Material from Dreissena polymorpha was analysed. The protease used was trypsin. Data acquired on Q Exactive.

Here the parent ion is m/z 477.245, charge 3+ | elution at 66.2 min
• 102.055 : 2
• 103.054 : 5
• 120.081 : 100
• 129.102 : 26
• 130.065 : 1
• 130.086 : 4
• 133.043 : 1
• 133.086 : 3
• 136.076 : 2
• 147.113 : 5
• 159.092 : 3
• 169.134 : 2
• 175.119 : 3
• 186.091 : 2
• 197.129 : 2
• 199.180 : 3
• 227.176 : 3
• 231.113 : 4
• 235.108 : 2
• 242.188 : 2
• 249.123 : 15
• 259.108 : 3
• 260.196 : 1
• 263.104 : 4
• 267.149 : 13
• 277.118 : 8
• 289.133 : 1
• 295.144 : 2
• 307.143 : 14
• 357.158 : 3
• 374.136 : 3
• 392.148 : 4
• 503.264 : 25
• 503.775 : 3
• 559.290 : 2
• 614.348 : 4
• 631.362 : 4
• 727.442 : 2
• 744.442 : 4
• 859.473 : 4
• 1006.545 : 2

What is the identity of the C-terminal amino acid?
Lysine, K.

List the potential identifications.
FFEFDLKPVC[Carbamidomethyl]K
Match confidence: 0.99

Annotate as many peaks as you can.
immonium E 102.055
immonium F 120.081
y1-H2O 129.102
y1-NH3 130.086
immonium C(cam) 133.043
y1 147.113
internal PV-CO 169.134
internal PV 197.129
internal FD-CO 235.108
internal LK 242.188
internal FE-CO 249.123
internal FE-H2O 259.108
internal FD 263.104
a2 267.149
internal FE 277.118
y2-H2O 289.133
b2 295.144
y2 307.143
internal PVC[Carbamidomethyl] 357.158
internal EFD-H2O 374.136
internal EFD 392.148
y4 503.264
y8++ 503.775
y9-H2O++ 559.290
y5 631.362
y6 744.442
y7 859.473
y8 1006.545

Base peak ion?
The m/z 120.081 peak is immonium F, meaning the immonium ion of phenylalanine.

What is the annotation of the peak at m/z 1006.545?
Peak m/z 1006.545 -> y8: the last 8 residues (FDLKPVCK), charge 1+.

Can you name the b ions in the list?
b2.

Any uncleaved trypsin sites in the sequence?
Zero.